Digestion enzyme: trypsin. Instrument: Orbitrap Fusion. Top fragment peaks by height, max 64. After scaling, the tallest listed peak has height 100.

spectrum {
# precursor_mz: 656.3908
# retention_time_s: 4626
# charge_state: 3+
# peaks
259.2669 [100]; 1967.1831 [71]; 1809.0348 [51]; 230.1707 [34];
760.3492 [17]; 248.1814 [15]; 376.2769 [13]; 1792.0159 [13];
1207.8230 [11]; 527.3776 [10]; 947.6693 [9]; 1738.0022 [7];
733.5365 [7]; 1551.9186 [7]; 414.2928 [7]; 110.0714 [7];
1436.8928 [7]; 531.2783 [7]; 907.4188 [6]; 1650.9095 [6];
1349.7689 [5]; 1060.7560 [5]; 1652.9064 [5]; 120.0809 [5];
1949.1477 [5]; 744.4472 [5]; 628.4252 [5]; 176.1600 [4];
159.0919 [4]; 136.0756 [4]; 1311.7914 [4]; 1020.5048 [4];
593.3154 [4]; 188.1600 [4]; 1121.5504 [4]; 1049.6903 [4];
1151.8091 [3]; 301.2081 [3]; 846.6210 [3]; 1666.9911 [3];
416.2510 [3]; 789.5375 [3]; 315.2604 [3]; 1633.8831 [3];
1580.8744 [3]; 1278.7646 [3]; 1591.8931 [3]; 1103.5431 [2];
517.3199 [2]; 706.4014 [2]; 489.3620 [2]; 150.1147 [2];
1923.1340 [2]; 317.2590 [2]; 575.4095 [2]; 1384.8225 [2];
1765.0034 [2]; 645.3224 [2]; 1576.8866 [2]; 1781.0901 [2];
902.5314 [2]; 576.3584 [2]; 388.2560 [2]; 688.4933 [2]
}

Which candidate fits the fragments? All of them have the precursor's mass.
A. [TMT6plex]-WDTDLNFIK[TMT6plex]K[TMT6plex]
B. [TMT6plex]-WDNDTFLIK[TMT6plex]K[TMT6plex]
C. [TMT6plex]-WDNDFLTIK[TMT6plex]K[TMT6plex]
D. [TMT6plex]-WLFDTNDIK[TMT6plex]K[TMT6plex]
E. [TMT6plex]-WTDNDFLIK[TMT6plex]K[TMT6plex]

Chosen: C ([TMT6plex]-WDNDFLTIK[TMT6plex]K[TMT6plex]). b and y ions matched: 9 for A, 12 for B, 16 for C, 7 for D and 7 for E.

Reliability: 0.99
Ions assigned: y1 = 376.2769, y2 = 733.5365, y3 = 846.6210, y4 = 947.6693, y5 = 1060.7560, y6 = 1207.8230, y8 = 1436.8928, y9 = 1551.9186, b1 = 416.2510, b2 = 531.2783, b3 = 645.3224, b4 = 760.3492, b5 = 907.4188, b6 = 1020.5048, b7 = 1121.5504, b9 = 1591.8931, b7-H2O = 1103.5431, a1 = 388.2560, F immonium = 120.0809, W immonium = 159.0919, cleaved tag = 230.1707